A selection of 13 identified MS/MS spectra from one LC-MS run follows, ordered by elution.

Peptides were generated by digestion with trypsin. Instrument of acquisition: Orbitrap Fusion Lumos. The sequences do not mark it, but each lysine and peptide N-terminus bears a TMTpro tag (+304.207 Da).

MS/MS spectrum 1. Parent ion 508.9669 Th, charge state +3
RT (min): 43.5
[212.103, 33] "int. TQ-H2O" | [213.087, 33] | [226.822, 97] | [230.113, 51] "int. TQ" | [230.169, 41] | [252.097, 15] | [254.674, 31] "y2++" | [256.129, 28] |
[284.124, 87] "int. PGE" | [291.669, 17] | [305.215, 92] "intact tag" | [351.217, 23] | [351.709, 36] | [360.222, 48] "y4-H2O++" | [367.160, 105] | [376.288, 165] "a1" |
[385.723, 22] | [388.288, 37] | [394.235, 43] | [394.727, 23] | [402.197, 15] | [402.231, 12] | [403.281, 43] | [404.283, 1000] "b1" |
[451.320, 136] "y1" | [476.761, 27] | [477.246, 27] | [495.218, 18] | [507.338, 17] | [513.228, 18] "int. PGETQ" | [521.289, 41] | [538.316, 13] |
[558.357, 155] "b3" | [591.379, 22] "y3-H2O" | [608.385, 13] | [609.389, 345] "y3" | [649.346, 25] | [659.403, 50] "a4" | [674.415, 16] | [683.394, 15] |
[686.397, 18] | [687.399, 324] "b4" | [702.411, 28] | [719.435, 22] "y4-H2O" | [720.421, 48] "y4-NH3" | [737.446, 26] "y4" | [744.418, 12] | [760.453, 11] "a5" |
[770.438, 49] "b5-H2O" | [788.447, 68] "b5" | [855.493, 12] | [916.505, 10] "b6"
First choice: VPGETQTGK
Confidence: 0.99
Next best: none found
PTMs: only the fixed ones

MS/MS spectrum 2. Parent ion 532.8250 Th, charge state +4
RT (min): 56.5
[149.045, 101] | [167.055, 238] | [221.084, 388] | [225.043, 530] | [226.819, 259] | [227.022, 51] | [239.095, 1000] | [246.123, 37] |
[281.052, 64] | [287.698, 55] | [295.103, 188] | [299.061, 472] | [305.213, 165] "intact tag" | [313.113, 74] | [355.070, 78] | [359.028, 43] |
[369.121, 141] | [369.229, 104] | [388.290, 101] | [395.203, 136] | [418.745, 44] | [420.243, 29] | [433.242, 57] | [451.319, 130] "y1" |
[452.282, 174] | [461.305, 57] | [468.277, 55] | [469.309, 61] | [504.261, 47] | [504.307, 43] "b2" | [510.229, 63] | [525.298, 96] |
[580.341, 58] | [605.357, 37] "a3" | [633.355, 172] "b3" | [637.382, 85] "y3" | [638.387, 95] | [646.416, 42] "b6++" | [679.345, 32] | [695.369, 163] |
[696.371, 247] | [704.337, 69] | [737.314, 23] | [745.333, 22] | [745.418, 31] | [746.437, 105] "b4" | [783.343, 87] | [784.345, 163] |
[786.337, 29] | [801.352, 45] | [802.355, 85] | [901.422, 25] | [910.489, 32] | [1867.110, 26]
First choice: QAEILKAEGEK
Confidence: 0.90
Next best: none found
PTMs: only the fixed ones
Probably mixed in: FQDVGSFDYGR, charge 3, m/z 532.27; its peaks: 395.203 y3, 510.229 y4, 580.341 b2, 695.369 b3, 801.352 y7

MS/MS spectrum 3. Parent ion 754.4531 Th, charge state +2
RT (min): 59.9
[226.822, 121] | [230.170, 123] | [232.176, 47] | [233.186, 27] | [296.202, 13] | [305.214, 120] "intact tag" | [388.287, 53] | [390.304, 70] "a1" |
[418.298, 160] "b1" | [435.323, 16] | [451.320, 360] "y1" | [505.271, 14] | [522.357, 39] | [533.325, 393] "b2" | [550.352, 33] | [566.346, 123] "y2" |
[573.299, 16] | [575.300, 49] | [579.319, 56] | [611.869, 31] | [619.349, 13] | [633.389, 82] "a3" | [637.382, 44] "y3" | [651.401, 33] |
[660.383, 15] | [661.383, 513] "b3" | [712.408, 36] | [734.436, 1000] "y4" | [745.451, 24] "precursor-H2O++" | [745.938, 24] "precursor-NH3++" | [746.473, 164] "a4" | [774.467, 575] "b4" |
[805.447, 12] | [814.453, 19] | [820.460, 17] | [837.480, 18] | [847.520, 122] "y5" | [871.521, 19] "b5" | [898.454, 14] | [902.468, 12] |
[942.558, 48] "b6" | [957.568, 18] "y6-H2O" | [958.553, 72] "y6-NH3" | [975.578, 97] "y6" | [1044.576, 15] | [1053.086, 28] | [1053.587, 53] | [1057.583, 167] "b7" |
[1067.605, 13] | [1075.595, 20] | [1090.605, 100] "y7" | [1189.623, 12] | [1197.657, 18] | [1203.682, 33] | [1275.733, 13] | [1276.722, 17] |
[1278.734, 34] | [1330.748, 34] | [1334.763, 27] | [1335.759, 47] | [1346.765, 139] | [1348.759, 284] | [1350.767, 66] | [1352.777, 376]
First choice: LDQLPADK
Confidence: 0.99
Next best: none found
PTMs: only the fixed ones

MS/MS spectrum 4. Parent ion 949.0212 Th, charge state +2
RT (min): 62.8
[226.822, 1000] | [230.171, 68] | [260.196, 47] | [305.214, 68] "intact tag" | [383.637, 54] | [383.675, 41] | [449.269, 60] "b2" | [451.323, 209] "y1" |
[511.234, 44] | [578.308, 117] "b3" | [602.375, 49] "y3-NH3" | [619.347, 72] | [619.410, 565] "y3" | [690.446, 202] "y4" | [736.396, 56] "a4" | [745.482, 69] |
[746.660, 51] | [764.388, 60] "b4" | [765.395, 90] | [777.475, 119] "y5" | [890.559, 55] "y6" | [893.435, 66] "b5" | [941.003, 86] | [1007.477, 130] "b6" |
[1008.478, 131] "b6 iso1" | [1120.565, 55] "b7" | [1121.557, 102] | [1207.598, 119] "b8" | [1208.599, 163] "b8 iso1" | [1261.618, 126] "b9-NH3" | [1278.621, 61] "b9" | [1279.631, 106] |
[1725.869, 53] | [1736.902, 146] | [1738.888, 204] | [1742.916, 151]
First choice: GSEWENLSAPAK
Confidence: 0.99
Next best: none found
PTMs: only the fixed ones

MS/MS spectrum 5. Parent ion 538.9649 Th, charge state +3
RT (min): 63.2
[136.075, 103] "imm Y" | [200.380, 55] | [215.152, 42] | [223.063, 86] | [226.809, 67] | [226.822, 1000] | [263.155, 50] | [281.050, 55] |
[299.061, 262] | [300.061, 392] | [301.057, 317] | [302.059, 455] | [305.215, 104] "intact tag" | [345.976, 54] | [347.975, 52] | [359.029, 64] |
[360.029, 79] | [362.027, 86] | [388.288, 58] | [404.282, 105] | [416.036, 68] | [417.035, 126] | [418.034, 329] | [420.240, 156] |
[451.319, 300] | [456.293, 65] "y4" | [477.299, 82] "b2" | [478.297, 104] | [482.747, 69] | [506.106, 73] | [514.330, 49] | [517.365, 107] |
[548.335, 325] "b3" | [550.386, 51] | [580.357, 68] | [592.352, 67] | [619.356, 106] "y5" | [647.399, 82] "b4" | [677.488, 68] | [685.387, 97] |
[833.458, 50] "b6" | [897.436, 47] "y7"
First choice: TAAVADYYAPIR
Confidence: 0.90
Next best: none found
PTMs: only the fixed ones

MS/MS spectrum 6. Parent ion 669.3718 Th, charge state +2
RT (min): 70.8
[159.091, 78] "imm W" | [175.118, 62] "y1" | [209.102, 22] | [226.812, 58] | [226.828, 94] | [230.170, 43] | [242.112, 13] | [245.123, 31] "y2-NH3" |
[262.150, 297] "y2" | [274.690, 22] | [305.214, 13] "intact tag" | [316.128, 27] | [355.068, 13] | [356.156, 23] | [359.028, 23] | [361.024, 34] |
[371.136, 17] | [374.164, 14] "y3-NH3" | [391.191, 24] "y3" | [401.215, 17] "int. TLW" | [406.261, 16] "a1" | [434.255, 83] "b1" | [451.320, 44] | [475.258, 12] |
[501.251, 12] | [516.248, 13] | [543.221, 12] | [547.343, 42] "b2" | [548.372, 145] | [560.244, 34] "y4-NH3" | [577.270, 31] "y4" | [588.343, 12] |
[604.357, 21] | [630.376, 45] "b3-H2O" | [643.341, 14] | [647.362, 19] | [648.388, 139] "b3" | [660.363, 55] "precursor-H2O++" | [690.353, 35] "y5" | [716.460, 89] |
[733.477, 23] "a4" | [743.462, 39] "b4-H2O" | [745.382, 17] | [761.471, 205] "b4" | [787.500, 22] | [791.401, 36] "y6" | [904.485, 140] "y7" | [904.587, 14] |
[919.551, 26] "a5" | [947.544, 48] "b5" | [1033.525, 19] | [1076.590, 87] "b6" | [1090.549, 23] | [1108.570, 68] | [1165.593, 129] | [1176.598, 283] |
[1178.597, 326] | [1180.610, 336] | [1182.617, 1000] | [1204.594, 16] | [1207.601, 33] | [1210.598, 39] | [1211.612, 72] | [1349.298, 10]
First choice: ELTLWESR
Confidence: 0.99
Next best: none found
PTMs: only the fixed ones

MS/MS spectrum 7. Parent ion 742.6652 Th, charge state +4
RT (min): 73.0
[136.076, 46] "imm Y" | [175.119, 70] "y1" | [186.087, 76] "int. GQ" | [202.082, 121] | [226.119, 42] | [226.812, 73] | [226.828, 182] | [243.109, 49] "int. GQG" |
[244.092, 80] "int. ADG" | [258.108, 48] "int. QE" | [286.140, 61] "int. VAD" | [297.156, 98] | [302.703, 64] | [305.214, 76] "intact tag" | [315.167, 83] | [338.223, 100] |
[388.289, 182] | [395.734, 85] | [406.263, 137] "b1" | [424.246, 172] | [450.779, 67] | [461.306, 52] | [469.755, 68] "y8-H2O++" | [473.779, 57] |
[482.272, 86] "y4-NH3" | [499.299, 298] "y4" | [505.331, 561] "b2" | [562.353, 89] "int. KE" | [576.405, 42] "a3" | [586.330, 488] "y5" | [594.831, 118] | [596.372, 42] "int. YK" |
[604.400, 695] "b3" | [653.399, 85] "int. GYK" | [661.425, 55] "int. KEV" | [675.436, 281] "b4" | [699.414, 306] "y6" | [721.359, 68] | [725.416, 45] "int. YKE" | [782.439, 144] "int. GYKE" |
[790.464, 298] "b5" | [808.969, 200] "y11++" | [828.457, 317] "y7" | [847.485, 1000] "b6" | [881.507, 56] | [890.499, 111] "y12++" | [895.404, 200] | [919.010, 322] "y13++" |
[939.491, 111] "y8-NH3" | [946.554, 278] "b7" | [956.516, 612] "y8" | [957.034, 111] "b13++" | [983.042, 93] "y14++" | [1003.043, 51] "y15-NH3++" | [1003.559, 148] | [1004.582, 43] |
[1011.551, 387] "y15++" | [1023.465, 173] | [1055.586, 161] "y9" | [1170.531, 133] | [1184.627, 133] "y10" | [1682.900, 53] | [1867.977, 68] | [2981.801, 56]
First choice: TVVADGVGQGYKEVQEISPNLR
Confidence: 0.99
Next best: none found
PTMs: only the fixed ones

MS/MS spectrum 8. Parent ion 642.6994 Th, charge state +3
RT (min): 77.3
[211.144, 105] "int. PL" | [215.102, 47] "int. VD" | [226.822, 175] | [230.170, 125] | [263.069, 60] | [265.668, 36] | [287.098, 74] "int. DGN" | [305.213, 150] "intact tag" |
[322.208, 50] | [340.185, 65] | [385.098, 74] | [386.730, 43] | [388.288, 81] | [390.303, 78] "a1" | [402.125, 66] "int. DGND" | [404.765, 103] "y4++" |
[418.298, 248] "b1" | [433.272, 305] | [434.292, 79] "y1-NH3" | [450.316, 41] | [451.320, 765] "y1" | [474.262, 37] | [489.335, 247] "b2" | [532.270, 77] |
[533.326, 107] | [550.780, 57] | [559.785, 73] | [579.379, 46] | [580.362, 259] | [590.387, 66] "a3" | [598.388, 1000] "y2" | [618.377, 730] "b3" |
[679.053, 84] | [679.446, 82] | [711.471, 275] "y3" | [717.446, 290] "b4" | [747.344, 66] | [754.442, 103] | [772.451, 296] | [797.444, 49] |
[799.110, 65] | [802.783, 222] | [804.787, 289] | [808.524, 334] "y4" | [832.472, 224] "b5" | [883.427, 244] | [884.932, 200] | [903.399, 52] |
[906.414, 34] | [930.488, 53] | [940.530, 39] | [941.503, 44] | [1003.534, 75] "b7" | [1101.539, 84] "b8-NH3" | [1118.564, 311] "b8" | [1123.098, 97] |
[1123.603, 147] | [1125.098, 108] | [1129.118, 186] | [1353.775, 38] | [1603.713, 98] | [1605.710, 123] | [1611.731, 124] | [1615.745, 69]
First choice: IAEVDGNDPLFK
Confidence: 0.99
Next best: none found
PTMs: only the fixed ones

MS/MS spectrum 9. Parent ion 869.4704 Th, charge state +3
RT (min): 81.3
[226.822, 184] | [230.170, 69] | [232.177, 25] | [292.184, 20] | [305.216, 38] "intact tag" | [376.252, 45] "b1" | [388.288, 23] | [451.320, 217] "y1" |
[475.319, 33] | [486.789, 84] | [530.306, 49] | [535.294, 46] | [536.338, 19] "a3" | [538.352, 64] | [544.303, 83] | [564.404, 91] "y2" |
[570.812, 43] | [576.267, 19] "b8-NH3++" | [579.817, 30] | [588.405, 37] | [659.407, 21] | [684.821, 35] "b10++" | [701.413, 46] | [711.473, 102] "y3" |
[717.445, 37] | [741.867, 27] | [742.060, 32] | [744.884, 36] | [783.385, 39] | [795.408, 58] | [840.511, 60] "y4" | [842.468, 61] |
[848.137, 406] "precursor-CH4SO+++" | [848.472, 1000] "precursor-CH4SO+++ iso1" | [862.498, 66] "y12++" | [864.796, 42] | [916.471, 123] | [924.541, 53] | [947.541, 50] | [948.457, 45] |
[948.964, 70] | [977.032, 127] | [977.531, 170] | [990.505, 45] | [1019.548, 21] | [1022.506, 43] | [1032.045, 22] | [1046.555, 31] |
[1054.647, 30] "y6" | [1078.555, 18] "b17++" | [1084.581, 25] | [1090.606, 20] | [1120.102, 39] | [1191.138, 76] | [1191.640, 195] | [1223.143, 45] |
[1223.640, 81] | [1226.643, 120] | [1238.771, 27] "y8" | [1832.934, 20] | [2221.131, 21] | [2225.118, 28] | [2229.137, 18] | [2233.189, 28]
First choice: ASTM(+15.99)GDREAELATLEFLK
Confidence: 0.90
Next best: none found
PTMs: oxidation on M4

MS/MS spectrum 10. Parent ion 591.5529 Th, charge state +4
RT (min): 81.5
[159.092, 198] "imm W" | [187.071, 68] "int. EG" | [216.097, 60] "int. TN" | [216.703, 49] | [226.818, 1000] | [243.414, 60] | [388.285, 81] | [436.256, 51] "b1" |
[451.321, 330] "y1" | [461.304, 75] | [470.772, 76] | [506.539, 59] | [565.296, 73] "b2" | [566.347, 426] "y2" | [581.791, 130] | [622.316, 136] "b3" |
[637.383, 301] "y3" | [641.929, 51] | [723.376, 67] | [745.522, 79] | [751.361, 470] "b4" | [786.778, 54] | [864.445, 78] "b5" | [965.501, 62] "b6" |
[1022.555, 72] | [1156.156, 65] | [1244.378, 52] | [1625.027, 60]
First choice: MEGELTNTMTQWADK
Confidence: 0.99
Next best: none found
PTMs: only the fixed ones

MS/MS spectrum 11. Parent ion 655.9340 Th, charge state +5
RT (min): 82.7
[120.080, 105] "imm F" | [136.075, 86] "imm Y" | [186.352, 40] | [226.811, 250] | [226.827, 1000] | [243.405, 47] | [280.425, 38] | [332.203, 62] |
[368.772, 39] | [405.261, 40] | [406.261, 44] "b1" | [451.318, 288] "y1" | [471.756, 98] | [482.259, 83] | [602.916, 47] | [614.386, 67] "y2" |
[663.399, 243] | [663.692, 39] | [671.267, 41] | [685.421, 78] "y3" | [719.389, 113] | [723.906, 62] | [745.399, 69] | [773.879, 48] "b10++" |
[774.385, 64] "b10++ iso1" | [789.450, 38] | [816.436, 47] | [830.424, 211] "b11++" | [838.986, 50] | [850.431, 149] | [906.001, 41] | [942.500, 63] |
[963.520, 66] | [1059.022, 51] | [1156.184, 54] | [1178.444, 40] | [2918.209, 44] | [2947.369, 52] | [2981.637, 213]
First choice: TEFLFM(+15.99)DRDALPTEEEQFAAYK
Confidence: 0.90
Next best: none found
PTMs: oxidation on M6

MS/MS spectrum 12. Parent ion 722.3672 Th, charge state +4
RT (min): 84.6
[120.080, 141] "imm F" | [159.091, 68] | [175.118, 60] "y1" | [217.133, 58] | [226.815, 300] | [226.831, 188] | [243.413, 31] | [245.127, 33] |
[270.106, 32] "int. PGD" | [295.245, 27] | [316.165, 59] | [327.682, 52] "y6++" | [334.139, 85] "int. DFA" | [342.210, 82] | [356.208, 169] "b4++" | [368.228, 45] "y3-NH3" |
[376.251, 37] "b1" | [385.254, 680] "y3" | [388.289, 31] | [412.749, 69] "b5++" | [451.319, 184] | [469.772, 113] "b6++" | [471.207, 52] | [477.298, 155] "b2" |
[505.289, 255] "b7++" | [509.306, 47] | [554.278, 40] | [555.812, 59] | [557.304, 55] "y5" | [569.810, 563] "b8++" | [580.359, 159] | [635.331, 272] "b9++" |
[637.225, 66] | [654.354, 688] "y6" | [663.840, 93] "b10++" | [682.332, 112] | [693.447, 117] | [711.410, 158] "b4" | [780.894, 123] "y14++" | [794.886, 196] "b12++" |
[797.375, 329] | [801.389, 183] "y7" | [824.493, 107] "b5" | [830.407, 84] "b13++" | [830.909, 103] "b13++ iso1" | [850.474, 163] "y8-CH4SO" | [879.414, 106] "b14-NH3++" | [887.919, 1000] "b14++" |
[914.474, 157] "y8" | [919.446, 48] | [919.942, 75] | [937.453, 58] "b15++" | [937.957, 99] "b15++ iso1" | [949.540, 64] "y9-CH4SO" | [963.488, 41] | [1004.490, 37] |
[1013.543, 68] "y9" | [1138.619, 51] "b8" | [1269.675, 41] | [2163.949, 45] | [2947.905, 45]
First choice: ATPHINAEMGDFADVVLM(+15.99)PGDPLR
Confidence: 0.99
Next best: none found
PTMs: oxidation on M18

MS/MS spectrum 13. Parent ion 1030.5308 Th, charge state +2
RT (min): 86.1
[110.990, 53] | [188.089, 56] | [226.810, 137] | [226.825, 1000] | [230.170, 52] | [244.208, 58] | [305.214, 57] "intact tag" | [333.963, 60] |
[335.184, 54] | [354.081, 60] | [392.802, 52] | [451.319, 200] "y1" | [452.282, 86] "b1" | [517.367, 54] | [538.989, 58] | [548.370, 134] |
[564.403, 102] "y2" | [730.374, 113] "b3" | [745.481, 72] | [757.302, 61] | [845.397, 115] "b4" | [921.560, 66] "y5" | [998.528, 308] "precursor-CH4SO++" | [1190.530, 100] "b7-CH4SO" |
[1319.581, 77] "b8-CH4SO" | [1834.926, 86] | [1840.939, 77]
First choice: FYDDM(+15.99)FDELLK
Confidence: 0.99
Next best: none found
PTMs: oxidation on M5